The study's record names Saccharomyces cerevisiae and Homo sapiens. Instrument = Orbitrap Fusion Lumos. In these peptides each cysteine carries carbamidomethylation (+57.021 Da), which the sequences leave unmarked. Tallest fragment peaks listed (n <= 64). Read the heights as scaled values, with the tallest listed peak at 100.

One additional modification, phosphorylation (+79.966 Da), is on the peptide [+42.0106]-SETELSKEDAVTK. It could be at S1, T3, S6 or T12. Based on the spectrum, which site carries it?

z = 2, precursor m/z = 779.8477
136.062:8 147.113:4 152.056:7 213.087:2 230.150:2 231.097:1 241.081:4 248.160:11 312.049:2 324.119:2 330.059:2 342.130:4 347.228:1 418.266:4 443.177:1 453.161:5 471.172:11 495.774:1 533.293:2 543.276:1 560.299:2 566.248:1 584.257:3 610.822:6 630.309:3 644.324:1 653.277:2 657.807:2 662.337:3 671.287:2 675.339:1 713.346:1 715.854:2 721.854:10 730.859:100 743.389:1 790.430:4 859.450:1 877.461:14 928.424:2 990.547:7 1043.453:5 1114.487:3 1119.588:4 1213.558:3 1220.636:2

Fits S1, not T3: y11++ at 610.822, y12++ at 675.339 and y11 at 1220.636. Fits S1, not S6: y11++ at 610.822, y8 at 877.461 and y9 at 990.547. ion(s): y2 at 248.160, y8 at 877.461 and y9 at 990.547 | fits: S1 | does not fit: T12. S1 is the site: [+42.0106]-S[+79.9663]ETELSKEDAVTK.

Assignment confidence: high
Annotation: 730.859 (prec-H3PO4++), 877.461 (y8), 471.172 (b4-H3PO4), 248.160 (y2), 990.547 (y9), 610.822 (y11++), 1043.453 (b9-H3PO4), 790.430 (y7), 147.113 (y1), 342.130 (b3-H3PO4), 241.081 (b2-H3PO4), 418.266 (y4), 1119.588 (y10), 1213.558 (b11-H3PO4), 584.257 (b5-H3PO4), 662.337 (y6), 1114.487 (b10-H3PO4), 213.087 (int. ET-H2O), 560.299 (y10++), 1220.636 (y11), 533.293 (y5), 671.287 (b6-H3PO4), 230.150 (y2-H2O), 657.807 (b12-H3PO4++), 928.424 (b8-H3PO4), 347.228 (y3), 644.324 (y6-H2O), 859.450 (y8-H2O), 675.339 (y12++), 231.097 (int. ET), 495.774 (y9++)